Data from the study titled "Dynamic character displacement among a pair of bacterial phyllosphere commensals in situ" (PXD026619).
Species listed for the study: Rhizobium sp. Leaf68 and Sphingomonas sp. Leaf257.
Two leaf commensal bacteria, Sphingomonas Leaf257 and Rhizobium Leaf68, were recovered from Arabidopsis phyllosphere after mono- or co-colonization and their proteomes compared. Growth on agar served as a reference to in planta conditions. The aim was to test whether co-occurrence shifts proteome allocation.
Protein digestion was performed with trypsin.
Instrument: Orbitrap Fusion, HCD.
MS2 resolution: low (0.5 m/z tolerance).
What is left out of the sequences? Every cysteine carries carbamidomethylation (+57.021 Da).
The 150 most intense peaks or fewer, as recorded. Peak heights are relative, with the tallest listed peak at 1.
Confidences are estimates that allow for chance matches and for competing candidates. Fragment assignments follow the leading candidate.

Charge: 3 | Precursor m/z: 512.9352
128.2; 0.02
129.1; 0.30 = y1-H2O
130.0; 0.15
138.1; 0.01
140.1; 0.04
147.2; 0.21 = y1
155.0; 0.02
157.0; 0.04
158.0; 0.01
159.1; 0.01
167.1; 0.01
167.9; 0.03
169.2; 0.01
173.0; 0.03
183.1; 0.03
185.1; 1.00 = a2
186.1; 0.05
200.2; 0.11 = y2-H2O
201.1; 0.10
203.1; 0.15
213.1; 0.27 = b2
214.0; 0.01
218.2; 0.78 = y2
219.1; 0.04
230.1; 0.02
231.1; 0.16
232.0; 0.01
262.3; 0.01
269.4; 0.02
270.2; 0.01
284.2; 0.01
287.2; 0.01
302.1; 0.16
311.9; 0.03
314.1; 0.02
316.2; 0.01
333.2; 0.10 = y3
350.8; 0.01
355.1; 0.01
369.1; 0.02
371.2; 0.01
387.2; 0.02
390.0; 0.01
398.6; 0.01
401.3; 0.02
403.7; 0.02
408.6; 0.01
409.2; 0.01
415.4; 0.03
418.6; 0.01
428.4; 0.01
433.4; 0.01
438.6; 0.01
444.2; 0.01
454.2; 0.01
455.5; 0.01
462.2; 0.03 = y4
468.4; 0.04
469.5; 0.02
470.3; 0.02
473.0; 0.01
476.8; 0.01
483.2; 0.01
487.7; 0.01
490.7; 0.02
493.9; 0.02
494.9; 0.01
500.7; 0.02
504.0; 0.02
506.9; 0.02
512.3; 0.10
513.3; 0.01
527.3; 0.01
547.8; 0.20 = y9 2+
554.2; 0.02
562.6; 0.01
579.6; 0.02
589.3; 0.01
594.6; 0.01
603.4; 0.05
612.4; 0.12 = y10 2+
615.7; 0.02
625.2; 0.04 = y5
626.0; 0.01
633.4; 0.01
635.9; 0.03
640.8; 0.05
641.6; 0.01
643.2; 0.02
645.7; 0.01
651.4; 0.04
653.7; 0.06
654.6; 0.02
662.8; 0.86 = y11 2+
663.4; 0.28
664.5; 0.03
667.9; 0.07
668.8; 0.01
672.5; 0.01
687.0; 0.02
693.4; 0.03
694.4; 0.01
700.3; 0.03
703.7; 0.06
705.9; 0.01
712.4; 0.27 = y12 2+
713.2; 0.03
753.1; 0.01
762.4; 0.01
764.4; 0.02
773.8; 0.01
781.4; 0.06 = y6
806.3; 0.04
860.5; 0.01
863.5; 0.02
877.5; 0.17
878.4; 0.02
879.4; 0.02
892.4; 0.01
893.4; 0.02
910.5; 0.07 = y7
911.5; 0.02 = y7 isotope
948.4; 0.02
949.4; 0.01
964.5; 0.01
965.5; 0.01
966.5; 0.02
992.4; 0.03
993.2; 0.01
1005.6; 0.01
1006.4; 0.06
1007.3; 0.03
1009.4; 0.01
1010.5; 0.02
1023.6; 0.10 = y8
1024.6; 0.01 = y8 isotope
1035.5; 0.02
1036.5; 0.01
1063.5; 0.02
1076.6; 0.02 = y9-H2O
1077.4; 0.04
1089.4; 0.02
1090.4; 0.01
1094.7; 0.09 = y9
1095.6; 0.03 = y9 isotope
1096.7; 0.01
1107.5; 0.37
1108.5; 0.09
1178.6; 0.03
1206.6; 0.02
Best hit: IVTEAIERYEDAK (prob. 99%)
Calculated mass: 1535.7831 Da; Error: +0.4 ppm; Matched intensity: 54%; Bonds covered: 12 of 12; Measured neutral mass: 1535.784 Da